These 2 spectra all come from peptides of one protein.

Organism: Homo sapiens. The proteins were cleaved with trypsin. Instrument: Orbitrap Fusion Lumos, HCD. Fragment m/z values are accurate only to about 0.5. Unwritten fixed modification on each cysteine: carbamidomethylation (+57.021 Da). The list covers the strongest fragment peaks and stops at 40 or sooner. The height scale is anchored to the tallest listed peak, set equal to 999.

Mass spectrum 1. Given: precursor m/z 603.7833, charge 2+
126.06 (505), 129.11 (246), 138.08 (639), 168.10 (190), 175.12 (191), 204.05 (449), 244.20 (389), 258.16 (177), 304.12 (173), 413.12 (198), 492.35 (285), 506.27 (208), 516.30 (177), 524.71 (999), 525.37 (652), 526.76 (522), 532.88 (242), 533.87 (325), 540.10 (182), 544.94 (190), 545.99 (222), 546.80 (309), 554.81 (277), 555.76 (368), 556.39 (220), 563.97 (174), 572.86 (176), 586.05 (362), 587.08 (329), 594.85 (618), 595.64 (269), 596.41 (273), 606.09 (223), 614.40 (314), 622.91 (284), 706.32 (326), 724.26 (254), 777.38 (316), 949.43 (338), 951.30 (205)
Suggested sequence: QETAAAETETR
Confidence: very high, 99%
Peaks accounted for:
  175.12 y1
  258.16 b2
  413.12 b4-NH3
  506.27 y4
  540.10 y10^2
  594.85 precursor-H2O^2
  706.32 y6
  777.38 y7
  949.43 y9

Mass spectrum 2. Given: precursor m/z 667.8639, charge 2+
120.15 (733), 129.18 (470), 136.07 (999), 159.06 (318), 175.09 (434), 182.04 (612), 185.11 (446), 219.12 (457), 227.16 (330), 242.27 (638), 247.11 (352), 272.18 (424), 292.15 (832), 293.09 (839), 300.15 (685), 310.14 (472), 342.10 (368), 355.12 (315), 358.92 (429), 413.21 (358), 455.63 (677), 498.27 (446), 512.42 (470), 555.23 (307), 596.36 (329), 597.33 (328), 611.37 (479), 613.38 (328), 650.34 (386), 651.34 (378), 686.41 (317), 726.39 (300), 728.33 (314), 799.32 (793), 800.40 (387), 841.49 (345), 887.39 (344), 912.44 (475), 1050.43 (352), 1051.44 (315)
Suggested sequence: LADLASDLLLQY
Confidence: very high, 99%
Peaks accounted for:
  136.07 Y immonium
  182.04 y1
  185.11 b2
  272.18 a3
  292.15 y2-H2O
  300.15 b3
  310.14 y2
  413.21 b4
  686.41 b7
  799.32 b8
  800.40 b8 isotope
  912.44 b9

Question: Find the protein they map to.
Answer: Neurosecretory protein VGF (VGF, O15240).

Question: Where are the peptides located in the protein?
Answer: QETAAAETETR (178-188), LADLASDLLLQY (324-335).

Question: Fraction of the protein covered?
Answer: Residues covered: 23; residues in the protein: 615; coverage: 4%.